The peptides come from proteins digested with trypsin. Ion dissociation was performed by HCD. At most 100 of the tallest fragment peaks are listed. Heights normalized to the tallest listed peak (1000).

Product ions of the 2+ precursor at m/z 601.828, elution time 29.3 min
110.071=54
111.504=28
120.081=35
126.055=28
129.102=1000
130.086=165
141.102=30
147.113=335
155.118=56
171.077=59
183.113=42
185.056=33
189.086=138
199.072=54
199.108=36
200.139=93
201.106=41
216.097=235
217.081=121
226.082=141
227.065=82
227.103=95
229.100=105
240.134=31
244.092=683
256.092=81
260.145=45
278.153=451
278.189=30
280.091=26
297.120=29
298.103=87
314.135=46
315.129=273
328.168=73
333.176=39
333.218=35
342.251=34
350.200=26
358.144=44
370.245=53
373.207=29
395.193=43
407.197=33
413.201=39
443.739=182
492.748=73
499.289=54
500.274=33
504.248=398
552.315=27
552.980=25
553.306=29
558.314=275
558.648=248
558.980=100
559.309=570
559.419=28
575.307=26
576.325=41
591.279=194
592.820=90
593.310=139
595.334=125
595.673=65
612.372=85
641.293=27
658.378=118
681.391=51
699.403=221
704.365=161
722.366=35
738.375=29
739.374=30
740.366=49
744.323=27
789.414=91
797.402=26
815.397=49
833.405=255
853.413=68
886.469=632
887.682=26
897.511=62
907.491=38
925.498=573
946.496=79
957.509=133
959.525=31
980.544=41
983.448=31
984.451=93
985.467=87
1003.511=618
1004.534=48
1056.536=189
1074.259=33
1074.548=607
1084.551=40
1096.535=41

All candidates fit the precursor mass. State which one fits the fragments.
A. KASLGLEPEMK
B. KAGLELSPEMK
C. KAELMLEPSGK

KAGLELSPEMK (B). How many b and y ions does each candidate match? 11 for A, 17 for B and 5 for C.

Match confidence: 99%
Explained peaks:
- 129.102: y1-18
- 130.086: y1-17
- 147.113: y1
- 183.113: b2-17
- 199.108: internal PE-28
- 200.139: b2
- 227.103: internal PE
- 240.134: b3-17
- 260.145: y2-18
- 278.153: y2
- 314.135: internal SPE
- 342.251: a4
- 358.144: internal PEM
- 370.245: b4
- 407.197: y3
- 499.289: b5
- 504.248: y4
- 591.279: y5
- 592.820: parent-18^2
- 593.310: parent-17^2
- 612.372: b6
- 681.391: b7-18
- 699.403: b7
- 704.365: y6
- 815.397: y7-18
- 833.405: y7
- 907.491: b9-18
- 925.498: b9
- 946.496: y8
- 1003.511: y9
- 1056.536: b10
- 1074.548: y10
Looks chimeric with: NEAPMVPESVK, charge 2, m/z 600.80; its peaks: b2 244.092, b3 315.129, y5 559.309, y6 658.378, y7 789.414, y8 886.469, y9 957.509